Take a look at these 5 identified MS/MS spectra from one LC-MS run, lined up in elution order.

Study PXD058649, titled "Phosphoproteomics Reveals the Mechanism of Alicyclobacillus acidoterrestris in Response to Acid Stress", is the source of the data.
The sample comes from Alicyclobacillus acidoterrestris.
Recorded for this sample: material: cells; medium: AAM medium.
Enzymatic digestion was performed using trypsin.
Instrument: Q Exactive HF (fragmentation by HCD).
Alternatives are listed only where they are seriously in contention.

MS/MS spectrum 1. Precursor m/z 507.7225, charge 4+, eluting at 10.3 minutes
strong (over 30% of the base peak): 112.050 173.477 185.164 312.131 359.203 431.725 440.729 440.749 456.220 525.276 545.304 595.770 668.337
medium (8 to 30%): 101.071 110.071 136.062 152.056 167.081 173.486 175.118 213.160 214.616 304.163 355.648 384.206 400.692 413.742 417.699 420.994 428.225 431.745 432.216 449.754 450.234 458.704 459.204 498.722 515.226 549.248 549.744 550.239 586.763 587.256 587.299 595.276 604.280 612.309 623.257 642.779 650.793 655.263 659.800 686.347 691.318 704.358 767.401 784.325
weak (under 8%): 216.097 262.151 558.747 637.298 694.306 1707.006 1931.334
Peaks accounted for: 175.118 -> y1 +R; 262.151 -> y2 +S; 359.203 -> y3 +P; 623.257 -> y5 +PS[Phospho]; 312.131 -> y5++; 355.648 -> y6++ +S; 216.097 -> b2 +QS; 595.770 -> b13++; 659.800 -> b14++ +Q; 428.225 -> y4-H3PO4; 214.616 -> y4-H3PO4++; 525.276 -> y5-H3PO4; 612.309 -> y6-H3PO4; 691.318 -> b7-NH3; 515.226 -> b11-NH3++; 558.747 -> b12-NH3++; 586.763 -> b13-H2O++; 587.256 -> b13-NH3++; 650.793 -> b14-H2O++; 694.306 -> b15-H2O++; 101.071 -> a1; 110.071 -> Imm-H
Leading candidate: QSLGHGQHGSGSGQSPS[Phospho]PSR
Confidence: 90%
Could also be: n/a
Neutral mass: 2026.861 Da; Residues whose order the peaks leave open: Q1-S2, L3-G13, P16-S17

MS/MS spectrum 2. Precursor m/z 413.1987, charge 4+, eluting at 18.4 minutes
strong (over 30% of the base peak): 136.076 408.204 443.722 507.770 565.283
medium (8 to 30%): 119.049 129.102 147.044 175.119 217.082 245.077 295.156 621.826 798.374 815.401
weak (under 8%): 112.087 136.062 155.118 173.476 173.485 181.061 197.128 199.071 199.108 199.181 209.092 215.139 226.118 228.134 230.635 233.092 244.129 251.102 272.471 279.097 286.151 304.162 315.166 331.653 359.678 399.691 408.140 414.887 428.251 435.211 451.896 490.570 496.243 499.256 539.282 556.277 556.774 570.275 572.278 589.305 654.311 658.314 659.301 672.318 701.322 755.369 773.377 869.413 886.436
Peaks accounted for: 175.119 -> y1 +R; 304.162 -> y2 +E; 230.635 -> y3++ +R; 589.305 -> y4 +E; 295.156 -> y4++; 359.678 -> y5++ +E; 815.401 -> y6 +P; 408.204 -> y6++; 272.471 -> y6+++; 886.436 -> y7 +A; 443.722 -> y7++; 507.770 -> y8++ +K; 565.283 -> y9++ +D; 621.826 -> y10++ +I; 414.887 -> y10+++; 496.243 -> y12+++ +DE; 279.097 -> b2 +YD; 408.140 -> b3 +E; 286.151 -> y2-H2O; 572.278 -> y4-NH3; 701.322 -> y5-NH3; 798.374 -> y6-NH3; 399.691 -> y6-NH3++; 869.413 -> y7-NH3; 435.211 -> y7-NH3++; 499.256 -> y8-NH3++; 556.277 -> y9-H2O++; 556.774 -> y9-NH3++; 251.102 -> a2; 217.082 -> internal DE-CO; 244.129 -> internal DK; 245.077 -> internal DE; 315.166 -> internal DKA; 428.251 -> internal IDKA; 112.087 -> Imm-R-NH3; 136.076 -> Imm-Y
Leading candidate: YDEIDKAPEERER
Confidence: 99%
Could also be: n/a
Neutral mass: 1648.766 Da; Residues whose order the peaks leave open: none

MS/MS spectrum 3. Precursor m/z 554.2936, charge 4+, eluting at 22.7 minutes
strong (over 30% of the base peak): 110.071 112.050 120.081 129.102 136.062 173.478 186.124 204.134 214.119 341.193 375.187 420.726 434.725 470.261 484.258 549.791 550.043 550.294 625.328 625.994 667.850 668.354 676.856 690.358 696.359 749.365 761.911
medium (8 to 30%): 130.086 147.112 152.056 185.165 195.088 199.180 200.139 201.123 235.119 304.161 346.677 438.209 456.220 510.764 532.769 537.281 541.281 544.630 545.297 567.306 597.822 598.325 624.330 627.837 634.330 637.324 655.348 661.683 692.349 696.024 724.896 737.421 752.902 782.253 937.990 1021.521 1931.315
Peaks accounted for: 147.112 -> y1 +K; 204.134 -> y2 +G; 341.193 -> y3 +H; 456.220 -> y4 +D; 692.349 -> y6 +HV; 346.677 -> y6++; 749.365 -> y7 +G; 375.187 -> y7++; 510.764 -> y10++ +GTI; 567.306 -> y11++ +I; 624.330 -> y12++ +N; 634.330 -> b5; 434.725 -> b7++ +PH; 484.258 -> b8++ +V; 541.281 -> b9++ +N; 597.822 -> b10++ +I; 676.856 -> b12++ +GT; 761.911 -> b14++ +IG; 625.328 -> b17+++ +HVD; 129.102 -> y1-H2O; 130.086 -> y1-NH3; 186.124 -> y2-H2O; 438.209 -> y4-H2O; 537.281 -> y5-H2O; 532.769 -> b9-NH3++; 667.850 -> b12-H2O++; 752.902 -> b14-H2O++; 549.791 -> precursor-H2O++++; 195.088 -> internal GH; 214.119 -> internal VN; 235.119 -> internal PH; 110.071 -> Imm-H; 120.081 -> Imm-F; 550.043 -> precursor-H2O++++ isotope; 550.294 -> precursor-H2O++++ 2nd isotope; 598.325 -> b10++ isotope
Leading candidate: FDRSKPHVNIGTIGHVDHGK
Confidence: 99%
Could also be: n/a
Neutral mass: 2213.145 Da; Residues whose order the peaks leave open: F1-K5, P6-H7, G11-T12, H15-V16

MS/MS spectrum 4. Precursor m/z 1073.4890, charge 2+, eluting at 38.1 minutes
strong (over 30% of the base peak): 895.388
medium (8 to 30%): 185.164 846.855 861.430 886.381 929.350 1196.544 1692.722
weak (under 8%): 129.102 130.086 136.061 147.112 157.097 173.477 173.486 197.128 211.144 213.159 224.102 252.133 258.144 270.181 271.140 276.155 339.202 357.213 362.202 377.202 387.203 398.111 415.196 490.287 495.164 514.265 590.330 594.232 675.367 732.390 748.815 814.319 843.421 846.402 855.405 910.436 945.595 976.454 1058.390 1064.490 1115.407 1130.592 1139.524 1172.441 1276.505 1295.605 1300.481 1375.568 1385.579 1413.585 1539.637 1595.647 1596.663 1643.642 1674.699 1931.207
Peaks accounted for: 147.112 -> y1 +K; 276.155 -> y2 +E; 377.202 -> y3 +T; 490.287 -> y4 +L; 675.367 -> y6 +GQ; 732.390 -> y7 +G; 861.430 -> y8 +E; 976.454 -> y9 +D; 1139.524 -> y10 +Y; 1196.544 -> y11 +G; 1295.605 -> y12 +V; 1595.647 -> y14 +GY[Phospho]; 1692.722 -> y15 +P; 846.855 -> y15++; 895.388 -> y16++ +P; 213.159 -> b2 +LV; 270.181 -> b3 +G; 357.213 -> b4 +S; 129.102 -> y1-H2O; 130.086 -> y1-NH3; 258.144 -> y2-H2O; 843.421 -> y8-H2O; 1674.699 -> y15-H2O; 886.381 -> y16-H2O++; 339.202 -> b4-H2O; 590.330 -> b7-H2O; 185.164 -> a2; 1064.490 -> precursor-H2O++; 157.097 -> internal VG; 252.133 -> internal PPG; 398.111 -> internal PGY[Phospho]; 495.164 -> internal PPGY[Phospho]; 594.232 -> internal PPGY[Phospho]V; 1596.663 -> y14 isotope
Leading candidate: LVGSPPGY[Phospho]VGYDEGGQLTEK
Confidence: 98%
Could also be: n/a
Neutral mass: 2144.963 Da; Residues whose order the peaks leave open: L1-V2, G7-Y8, G15-Q16

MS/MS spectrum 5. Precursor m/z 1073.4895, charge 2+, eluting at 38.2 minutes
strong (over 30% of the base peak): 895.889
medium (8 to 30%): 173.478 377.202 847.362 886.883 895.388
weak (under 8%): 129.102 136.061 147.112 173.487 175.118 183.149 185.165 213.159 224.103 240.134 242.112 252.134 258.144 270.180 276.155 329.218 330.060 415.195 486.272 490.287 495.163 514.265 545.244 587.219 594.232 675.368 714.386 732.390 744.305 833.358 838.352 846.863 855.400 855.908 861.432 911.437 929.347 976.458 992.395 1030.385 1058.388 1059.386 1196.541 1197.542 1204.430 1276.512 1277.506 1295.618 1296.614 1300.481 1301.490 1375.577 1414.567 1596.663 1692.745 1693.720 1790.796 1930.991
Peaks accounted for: 147.112 -> y1 +K; 276.155 -> y2 +E; 377.202 -> y3 +T; 490.287 -> y4 +L; 675.368 -> y6 +GQ; 732.390 -> y7 +G; 861.432 -> y8 +E; 976.458 -> y9 +D; 1196.541 -> y11 +GY; 1295.618 -> y12 +V; 846.863 -> y15++ +PGY[Phospho]; 895.388 -> y16++ +P; 213.159 -> b2 +LV; 270.180 -> b3 +G; 129.102 -> y1-H2O; 258.144 -> y2-H2O; 714.386 -> y7-H2O; 838.352 -> y15-NH3++; 886.883 -> y16-NH3++; 833.358 -> b8-H2O; 185.165 -> a2; 224.103 -> internal GSP-H2O; 242.112 -> internal GSP; 252.134 -> internal PPG; 495.163 -> internal PPGY[Phospho]; 594.232 -> internal PPGY[Phospho]V; 1197.542 -> y11 isotope; 1296.614 -> y12 isotope
Leading candidate: LVGSPPGY[Phospho]VGYDEGGQLTEK
Confidence: 95%
Could also be: n/a
Neutral mass: 2144.964 Da; Residues whose order the peaks leave open: L1-V2, P6-Y8, G10-Y11, G15-Q16